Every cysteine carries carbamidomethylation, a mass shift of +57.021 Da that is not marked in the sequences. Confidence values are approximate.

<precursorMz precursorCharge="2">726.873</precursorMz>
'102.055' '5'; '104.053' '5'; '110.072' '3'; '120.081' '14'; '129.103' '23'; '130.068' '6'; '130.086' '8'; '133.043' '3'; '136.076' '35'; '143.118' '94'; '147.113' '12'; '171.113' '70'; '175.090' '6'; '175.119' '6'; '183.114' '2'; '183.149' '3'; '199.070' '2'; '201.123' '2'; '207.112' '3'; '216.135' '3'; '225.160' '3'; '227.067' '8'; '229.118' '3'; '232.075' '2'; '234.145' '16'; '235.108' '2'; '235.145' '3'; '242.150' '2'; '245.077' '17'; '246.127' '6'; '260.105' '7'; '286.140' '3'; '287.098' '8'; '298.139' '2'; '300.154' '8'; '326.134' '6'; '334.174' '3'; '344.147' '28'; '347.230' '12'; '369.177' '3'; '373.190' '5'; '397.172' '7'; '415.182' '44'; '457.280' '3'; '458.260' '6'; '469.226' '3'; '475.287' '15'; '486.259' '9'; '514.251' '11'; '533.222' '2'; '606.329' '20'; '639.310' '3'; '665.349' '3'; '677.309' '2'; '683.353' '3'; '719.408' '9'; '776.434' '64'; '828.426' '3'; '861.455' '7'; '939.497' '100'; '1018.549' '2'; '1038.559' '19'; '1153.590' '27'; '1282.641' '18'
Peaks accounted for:
- 147.11: y1
- 234.15: y2
- 347.23: y3
- 475.29: y4
- 606.33: y5
- 719.41: y6
- 776.43: y7
- 939.50: y8
- 1038.56: y9
- 1153.59: y10
- 1282.64: y11
- 171.11: b2
- 300.15: b3
- 415.18: b4
- 514.25: b5
- 677.31: b6
- 129.10: y1-18
- 130.09: y1-17
- 216.14: y2-18
- 457.28: y4-18
- 458.26: y4-17
- 397.17: b4-18
- 143.12: a2
- 486.26: a5
- 183.11: int LS-18
- 201.12: int LS
- 227.07: int ED-18
- 229.12: int VE
- 242.15: int QL
- 245.08: int ED
- 260.11: int MQ
- 326.13: int VED-18
- 334.17: int YGL
- 344.15: int VED
- 373.19: int LMQ
- 102.06: immonium E
- 104.05: immonium M
- 136.08: immonium Y
Matches:
1) AVEDVYGLMQLSK, probability 99%
Modifications: none; Chemical formula: C64H105N15O21S; Monoisotopic mass: 1451.7330 Da; Cleavages seen: 11 of 12; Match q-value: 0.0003; Neutral mass: 1451.731 Da; Residues the ladder does not order: A1-V2

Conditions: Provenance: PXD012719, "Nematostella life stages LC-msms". organism=Nematostella vectensis. Proteins were subjected to digestion with trypsin. The measurements were made on Q Exactive. Multiply charged fragments may be listed at their singly charged m/z, since the data were charge-deconvoluted.